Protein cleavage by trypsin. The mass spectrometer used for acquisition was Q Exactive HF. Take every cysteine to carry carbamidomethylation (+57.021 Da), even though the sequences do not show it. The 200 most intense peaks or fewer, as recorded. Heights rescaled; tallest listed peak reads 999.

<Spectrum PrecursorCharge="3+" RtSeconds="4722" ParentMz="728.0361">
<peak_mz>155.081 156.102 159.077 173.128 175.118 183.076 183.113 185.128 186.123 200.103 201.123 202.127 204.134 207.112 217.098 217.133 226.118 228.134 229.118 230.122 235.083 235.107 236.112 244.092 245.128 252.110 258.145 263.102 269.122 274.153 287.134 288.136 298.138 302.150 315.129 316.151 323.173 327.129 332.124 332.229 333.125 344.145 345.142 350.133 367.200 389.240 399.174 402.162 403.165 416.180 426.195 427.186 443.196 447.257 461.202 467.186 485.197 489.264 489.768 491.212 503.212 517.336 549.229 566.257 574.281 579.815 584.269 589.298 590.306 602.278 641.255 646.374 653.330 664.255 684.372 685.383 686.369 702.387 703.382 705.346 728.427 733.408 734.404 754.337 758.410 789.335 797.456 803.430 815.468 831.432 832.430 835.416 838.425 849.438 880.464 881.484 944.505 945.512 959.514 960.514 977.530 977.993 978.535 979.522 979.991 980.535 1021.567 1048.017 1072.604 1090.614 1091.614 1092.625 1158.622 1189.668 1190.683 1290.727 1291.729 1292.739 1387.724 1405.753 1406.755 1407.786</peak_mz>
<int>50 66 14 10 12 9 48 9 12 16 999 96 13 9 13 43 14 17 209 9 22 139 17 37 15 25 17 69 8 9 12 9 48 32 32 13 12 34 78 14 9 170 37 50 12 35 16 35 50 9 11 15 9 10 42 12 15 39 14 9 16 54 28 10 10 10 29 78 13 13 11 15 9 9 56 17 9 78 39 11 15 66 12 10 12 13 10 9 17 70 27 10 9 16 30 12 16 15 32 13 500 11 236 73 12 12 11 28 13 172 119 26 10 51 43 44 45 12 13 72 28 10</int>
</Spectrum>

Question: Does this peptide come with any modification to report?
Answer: No reportable modification.

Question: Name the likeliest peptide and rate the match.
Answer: DIDFSAQDTVLPFSEKLEK
Probability correct: 99%
Other contenders: none found

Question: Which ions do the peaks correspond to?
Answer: a2 = 201.123, y8 = 977.530, y8 13C = 978.535, b2 = 229.118, y9 = 1090.614, b3 = 344.145, int(FS) = 235.107, y9 13C = 1091.614, a2 13C = 202.127, int(DFS-H2O) = 332.124, int(PFSEK) = 589.298, y12 = 1405.753, int(DF) = 263.102, y6 = 733.408, y4 = 517.336, y10 = 1189.668, int(DFS) = 350.133, y11 13C = 1291.729, y11 = 1290.727, int(PF-CO) = 217.133, int(PFSE) = 461.202, y8^2 = 489.264, int(QD) = 244.092, int(QDT) = 345.142, int(SAQD) = 402.162, y3 = 389.240, int(QDT-H2O) = 327.129, int(AQD) = 315.129, y8-H2O = 959.514, y12 13C = 1406.755, y9 13C2 = 1092.625, y2-H2O = 258.145, int(FS) 13C = 236.112, int(AQ) = 200.103, int(PF) = 245.128, y5 = 646.374, y8^2 13C = 489.768, int(SA) = 159.077, y9-H2O = 1072.604, int(PFSEK) 13C = 590.306, int(FS-H2O) = 217.098, a3 = 316.151, y8-H2O 13C = 960.514, y6 13C = 734.404, y11 13C2 = 1292.739, y13-H2O^2 = 758.410, int(SAQ) = 287.134, b4 = 491.212, int(AQDT) = 416.180, b2 13C = 230.122, int(DFS-H2O) 13C = 333.125, int(FS-CO) = 207.112, int(SAQ-H2O) = 269.122

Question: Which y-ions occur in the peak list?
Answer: y3, y4, y5, y6, y8, y9, y10, y11 and y12.